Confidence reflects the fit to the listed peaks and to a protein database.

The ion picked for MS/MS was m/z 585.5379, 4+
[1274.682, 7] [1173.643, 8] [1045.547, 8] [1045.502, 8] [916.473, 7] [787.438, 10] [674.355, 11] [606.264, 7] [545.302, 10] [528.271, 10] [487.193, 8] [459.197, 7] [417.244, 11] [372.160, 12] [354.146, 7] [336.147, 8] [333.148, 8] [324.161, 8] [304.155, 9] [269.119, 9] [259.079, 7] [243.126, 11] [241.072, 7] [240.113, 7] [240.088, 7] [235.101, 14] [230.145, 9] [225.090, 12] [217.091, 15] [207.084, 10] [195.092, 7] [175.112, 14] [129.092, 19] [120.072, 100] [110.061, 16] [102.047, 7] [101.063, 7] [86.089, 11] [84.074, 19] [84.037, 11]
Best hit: FDFSHFGQVTKEELEQIER [90%]
Modifications: none | Elemental formula: C105H155N27O34 | Monoisotopic mass: 2338.1230 Da | Precursor mass error: -0.2 ppm | Backbone bonds with an ion: 7 of 18 | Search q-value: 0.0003 | Taxon: Bacillus subtilis | Observed mass: 2338.122 Da
Assignments:
417.244: y(3)
674.355: y(5)
528.271: y(4)-17
787.438: y(6)
545.302: y(4)
1045.502: y(8)
916.473: y(7)
1274.682: y(10)

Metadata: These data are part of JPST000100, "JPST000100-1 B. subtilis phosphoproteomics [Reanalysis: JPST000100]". The sample was obtained from Bacillus subtilis. Recorded for this sample: extract: phosphopeptide enrichment. Cleavage enzyme: trypsin. Instrument of acquisition: TripleTOF 5600.